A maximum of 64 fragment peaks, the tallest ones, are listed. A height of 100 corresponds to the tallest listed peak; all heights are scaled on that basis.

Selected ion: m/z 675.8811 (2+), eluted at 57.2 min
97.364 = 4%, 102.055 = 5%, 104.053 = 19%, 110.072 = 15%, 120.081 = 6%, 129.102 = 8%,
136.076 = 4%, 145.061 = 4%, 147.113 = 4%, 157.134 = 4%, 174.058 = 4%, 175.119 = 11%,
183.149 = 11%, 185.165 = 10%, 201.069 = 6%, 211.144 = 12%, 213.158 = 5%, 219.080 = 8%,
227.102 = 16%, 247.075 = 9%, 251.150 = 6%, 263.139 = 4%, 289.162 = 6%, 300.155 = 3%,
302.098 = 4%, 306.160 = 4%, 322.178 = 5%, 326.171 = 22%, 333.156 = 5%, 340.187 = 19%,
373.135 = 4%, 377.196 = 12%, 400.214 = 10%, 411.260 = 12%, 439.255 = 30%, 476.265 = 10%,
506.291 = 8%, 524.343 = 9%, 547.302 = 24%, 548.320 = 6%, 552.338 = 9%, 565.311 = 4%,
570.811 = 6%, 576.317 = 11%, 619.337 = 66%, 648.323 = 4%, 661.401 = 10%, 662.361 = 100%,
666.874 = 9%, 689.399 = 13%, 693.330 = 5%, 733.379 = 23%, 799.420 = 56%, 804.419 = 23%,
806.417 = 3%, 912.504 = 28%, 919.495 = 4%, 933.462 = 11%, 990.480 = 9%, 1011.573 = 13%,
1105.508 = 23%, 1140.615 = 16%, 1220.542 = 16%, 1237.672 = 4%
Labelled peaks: 175.119 is y_1 +R, 289.162 is y_3 +GG, 565.311 is y_5 +YL, 662.361 is y_6 +P, 799.420 is y_7 +H, 400.214 is y_7²⁺, 912.504 is y_8 +L, 1011.573 is y_9 +V, 506.291 is y_9²⁺, 1140.615 is y_10 +E, 570.811 is y_10²⁺, 1237.672 is y_11 +P, 619.337 is y_11²⁺, 211.144 is b_2 +LP, 340.187 is b_3 +E, 439.255 is b_4 +V, 552.338 is b_5 +L, 689.399 is b_6 +H, 322.178 is b_3-H2O, 183.149 is a_2, 411.260 is a_4, 524.343 is a_5, 661.401 is a_6, 666.874 is prec-H2O²⁺, 185.165 is internal-VL-CO, 213.158 is internal-VL, 227.102 is internal-PE, 251.150 is internal-LH, 326.171 is internal-PEV, 576.317 is internal-PEVLH, 102.055 is immonium E, 110.072 is immonium H, 136.076 is immonium Y
What it could be:
* LPEVLHPYLGGR: near certain
Mods: none; Formula: C63H99N17O16; Calculated mass: 1349.7456 Da; Precursor error: +1.5 ppm; Matched intensity: 67%; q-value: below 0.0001; From protein: Serine--tRNA ligase (serS, A1B4S2); Species: Paracoccus denitrificans; Order not shown by the fragments: Y8-L9
Likely co-fragmented peptide: MDDGEAWAVAMR, 2+, precursor 676.29. Ions: 247.075 is b_2, 306.160 is y_2, 377.196 is y_3, 476.265 is y_4, 547.302 is y_5, 733.379 is y_6, 804.419 is y_7, 933.462 is y_8, 990.480 is y_9, 1105.508 is y_10, 1220.542 is y_11

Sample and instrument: The origin of the sample is Paracoccus denitrificans SD1. Conditions of this sample: material: cells. enzyme=trypsin. Fragment spectra were generated by HCD and measured on Orbitrap Exploris 480.